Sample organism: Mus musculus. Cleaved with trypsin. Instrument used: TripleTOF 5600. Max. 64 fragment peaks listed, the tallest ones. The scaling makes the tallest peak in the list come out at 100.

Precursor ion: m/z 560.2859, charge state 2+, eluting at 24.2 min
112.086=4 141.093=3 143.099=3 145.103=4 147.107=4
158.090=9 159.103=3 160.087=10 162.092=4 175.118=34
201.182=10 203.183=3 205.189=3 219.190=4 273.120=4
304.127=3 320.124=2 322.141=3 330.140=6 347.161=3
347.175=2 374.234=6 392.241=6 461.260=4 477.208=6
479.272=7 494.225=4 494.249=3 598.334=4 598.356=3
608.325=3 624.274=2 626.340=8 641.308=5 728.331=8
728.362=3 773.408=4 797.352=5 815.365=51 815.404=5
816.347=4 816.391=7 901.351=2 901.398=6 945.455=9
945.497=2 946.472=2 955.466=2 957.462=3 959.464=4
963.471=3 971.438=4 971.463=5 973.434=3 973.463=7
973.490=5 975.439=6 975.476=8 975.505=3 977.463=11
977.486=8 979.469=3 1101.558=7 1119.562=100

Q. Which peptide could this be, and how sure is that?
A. [iTRAQ8plex]-SSFFGDR [0.98]

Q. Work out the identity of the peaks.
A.
  175.118 y1
  347.161 y3
  728.331 y6
  392.241 b1
  479.272 b2
  626.340 b3
  773.408 b4
  945.455 b6
  158.090 y1-NH3
  273.120 y2-NH3
  330.140 y3-NH3
  477.208 y4-NH3
  624.274 y5-NH3
  461.260 b2-H2O
  608.325 b3-H2O
  1119.562 precursor
  320.124 internal FGD
  112.086 imm. R-NH3

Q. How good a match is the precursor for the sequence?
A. Computed m/z 560.2904, giving -8.1 ppm error.